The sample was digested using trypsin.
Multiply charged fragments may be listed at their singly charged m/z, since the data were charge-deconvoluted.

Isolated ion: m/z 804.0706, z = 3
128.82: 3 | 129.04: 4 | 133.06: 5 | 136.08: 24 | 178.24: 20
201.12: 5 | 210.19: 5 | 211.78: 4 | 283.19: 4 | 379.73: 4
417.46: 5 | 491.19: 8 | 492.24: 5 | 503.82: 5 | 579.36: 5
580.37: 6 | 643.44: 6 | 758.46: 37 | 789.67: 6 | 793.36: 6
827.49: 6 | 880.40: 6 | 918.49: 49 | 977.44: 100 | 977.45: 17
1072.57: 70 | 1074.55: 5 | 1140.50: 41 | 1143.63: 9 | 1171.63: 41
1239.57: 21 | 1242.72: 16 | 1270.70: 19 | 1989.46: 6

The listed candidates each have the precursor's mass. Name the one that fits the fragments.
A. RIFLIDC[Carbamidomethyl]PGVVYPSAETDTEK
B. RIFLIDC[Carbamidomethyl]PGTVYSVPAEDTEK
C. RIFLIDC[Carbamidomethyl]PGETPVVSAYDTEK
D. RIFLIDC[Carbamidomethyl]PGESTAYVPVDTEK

Best fit: A

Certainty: confident
Assigned peaks: 136.08 = imm(Y) | 379.73 = b6^2 | 492.24 = y4 | 643.44 = b5 | 758.46 = b6 | 793.36 = y7 | 880.40 = y8 | 918.49 = b7 | 977.44 = y9 | 1072.57 = b9 | 1140.50 = y10 | 1143.63 = a10 | 1171.63 = b10 | 1239.57 = y11 | 1270.70 = b11